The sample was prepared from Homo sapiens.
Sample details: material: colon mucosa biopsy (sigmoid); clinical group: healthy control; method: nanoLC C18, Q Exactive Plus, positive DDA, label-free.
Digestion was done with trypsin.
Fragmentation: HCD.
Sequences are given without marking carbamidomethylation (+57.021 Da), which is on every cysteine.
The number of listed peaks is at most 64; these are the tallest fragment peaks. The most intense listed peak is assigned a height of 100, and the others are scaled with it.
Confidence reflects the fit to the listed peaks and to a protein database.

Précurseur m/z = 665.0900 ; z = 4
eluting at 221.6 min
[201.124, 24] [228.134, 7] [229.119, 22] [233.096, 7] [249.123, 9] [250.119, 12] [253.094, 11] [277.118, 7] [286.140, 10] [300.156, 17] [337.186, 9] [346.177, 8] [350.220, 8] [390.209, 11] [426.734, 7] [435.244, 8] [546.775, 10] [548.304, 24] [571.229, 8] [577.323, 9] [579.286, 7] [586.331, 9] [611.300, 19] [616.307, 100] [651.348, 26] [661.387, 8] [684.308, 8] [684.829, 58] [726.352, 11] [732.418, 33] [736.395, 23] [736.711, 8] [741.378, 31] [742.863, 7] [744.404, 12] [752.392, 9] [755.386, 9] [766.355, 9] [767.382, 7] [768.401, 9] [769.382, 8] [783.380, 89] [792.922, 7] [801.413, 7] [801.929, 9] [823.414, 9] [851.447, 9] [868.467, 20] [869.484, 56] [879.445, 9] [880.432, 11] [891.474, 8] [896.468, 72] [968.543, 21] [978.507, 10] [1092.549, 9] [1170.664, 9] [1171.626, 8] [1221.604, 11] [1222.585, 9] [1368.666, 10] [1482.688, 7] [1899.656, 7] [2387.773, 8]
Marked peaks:
390.209 y4+
616.307 y6+
744.404 y7+
891.474 y8+
978.507 y9+
1092.549 y10+
546.775 y10++
1221.604 y11+
611.300 y11++
1368.666 y12+
684.829 y12++
741.378 y13++
768.401 b9-H2O+
769.382 b9-NH3+
Call: GGN(deam)TLTGLALNYIFENSFKPEAGSR (confidence 40%); or GGNTLTGLALN(deam)YIFENSFKPEAGSR (confidence 40%); or GGNTLTGLALNYIFENSFKPEAGSR at M+1 (confidence 10%)
Species: Homo sapiens
Measured neutral mass: 2656.331 Da